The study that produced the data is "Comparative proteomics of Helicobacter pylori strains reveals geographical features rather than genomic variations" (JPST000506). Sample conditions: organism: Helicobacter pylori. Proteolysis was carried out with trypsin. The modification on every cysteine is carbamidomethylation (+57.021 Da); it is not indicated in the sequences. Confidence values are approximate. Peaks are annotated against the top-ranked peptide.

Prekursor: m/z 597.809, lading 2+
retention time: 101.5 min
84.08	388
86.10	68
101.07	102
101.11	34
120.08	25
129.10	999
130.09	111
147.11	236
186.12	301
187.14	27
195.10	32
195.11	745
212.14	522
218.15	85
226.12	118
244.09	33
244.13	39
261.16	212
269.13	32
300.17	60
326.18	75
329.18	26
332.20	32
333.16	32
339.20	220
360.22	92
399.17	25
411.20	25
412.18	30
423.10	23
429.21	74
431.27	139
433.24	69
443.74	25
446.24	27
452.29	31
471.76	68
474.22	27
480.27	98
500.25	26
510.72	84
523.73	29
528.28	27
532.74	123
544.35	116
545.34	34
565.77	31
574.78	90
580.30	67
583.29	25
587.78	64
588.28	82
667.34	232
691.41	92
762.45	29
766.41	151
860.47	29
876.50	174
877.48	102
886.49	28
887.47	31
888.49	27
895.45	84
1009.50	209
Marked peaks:
y1-H2O 129.10
immonium K-NH3 84.08
b2 186.12
y1 147.11
y6 667.34
y9 1009.50
y7 766.41
y1-NH3 130.09
immonium Q 101.07
y2 218.15
y8 895.45
b4 429.21
y4 433.24
y5 580.30
b3 300.17
immonium K 101.11
b4-NH3 412.18
b5 528.28
y3-NH3 329.18
b4-H2O 411.20
immonium F 120.08
Sequence: GKNEVSFSQAK (near certain)
Chemical formula: C51H83N15O18; Share of listed intensity explained: 46%; Cleavages seen: 8 of 10; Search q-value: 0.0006; Residues the ladder does not order: G1-K2, S8-Q9